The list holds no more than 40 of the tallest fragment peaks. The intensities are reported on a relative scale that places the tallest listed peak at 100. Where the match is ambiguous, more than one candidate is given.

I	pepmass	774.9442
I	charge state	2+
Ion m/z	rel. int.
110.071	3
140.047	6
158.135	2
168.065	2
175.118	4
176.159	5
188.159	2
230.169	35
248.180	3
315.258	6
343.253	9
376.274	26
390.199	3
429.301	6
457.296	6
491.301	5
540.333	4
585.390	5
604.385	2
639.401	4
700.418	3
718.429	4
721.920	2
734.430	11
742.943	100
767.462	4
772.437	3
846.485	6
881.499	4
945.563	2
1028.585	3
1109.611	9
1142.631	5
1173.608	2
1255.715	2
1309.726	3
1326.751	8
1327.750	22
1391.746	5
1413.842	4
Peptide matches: {"(tmt)-LNM(ox)VQNLDK(tmt)": 0.99}
Molecular formula: C61[13C]8H119N15[15N]2O20S; Calculated mass: 1547.8747 Da; Backbone bonds with an ion: 8 of 8; Source protein: Signal transducer and activator of transcription (NEMVEDRAFT_v1g241935, A7S084); Species: Nematostella vectensis
Fragment matches: 376.274 y1; 491.301 y2; 604.385 y3; 718.429 y4; 846.485 y5; 945.563 y6; 343.253 b1; 457.296 b2; 1173.608 b8; 700.418 y4-18; 1028.585 y7-64; 1142.631 y8-64; 540.333 b3-64; 639.401 b4-64; 767.462 b5-64; 881.499 b6-64; 1109.611 b8-64; 315.258 a1; 429.301 a2; 742.943 p-64^2+; 230.169 cleaved tag

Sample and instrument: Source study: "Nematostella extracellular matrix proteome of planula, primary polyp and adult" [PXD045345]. Species sampled: Nematostella vectensis. The sample: material: decellularized mesoglea (extracellular matrix). The digest was prepared with trypsin. The spectra were recorded on Q Exactive.